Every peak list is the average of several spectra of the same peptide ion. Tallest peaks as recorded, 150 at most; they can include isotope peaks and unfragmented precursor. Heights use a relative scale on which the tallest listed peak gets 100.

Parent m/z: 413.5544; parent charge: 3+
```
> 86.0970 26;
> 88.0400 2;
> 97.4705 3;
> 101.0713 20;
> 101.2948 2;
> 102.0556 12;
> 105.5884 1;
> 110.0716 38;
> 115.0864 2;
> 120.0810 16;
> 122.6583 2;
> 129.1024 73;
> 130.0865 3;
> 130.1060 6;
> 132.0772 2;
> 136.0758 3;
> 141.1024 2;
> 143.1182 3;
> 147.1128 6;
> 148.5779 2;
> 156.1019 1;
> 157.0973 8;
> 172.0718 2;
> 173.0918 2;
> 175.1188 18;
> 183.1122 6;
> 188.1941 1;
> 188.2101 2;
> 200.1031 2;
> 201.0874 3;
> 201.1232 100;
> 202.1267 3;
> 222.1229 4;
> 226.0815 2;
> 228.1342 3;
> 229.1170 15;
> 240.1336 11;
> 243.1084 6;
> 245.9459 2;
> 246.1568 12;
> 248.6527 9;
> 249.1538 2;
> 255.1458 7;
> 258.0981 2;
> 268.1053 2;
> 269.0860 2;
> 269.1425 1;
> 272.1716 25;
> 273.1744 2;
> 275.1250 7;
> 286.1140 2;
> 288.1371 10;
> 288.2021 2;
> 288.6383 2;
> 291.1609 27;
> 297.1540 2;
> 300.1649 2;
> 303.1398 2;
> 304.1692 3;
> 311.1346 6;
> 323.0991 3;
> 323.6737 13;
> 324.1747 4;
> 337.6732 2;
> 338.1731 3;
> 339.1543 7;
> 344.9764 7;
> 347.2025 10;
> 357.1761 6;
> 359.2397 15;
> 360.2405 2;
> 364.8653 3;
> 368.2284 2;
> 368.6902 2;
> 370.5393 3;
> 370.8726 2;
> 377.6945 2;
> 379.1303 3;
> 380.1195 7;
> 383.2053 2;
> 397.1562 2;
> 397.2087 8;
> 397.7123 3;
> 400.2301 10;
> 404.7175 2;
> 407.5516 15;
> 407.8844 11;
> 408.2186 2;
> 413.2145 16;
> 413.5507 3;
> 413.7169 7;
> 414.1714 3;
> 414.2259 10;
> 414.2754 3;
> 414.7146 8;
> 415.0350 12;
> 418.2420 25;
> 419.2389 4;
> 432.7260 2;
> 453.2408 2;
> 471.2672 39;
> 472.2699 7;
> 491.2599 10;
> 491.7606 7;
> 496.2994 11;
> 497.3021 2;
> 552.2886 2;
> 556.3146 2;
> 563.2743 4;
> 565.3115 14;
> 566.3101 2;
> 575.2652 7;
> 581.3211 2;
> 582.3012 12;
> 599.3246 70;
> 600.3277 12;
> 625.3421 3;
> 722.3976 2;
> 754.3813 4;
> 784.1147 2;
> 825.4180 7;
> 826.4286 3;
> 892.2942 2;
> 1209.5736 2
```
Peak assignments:
175.1188  y1 +R
246.1568  y2 +A
359.2397  y3 +I
496.2994  y4 +H
248.6527  y4(2+)
625.3421  y5 +E
754.3813  y6 +E
377.6945  y6(2+)
825.4180  y7 +A
491.2599  y9(2+) +GV
370.5393  y10(3+) +K
304.1692  y5-18(2+)
368.6902  y6-18(2+)
240.1336  b2-18
297.1540  b3-18
397.2087  b4-17
102.0556  a1
407.5516  precursor-18(3+)
413.5507  precursor(3+)
228.1342  int(GVA)
357.1761  int(GVAE)
86.0970  immonium L/I
110.0716  immonium H
249.1538  y4(2+) isotope
360.2405  y3 isotope
370.8726  y10(3+) isotope
407.8844  precursor-18(3+) isotope
408.2186  precursor-18(3+) 2nd isotope
491.7606  y9(2+) isotope
497.3021  y4 isotope
826.4286  y7 isotope
Proposed peptide: EKGVAEEHIAR
Probability correct: 98%
Runners-up: nothing close
Mods: none
Molecular formula: C52H87N17O18
Calculated mass: 1237.6415 Da
Intensity explained: 25%
Bonds covered: 9 of 10
Protein: Uncharacterized protein YqeB (yqeB, Q46808)
Protein's organism: Escherichia coli
Order taken from the database: G3-V4

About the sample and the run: Sampled organism(s): Escherichia coli. Fragmentation technique: HCD.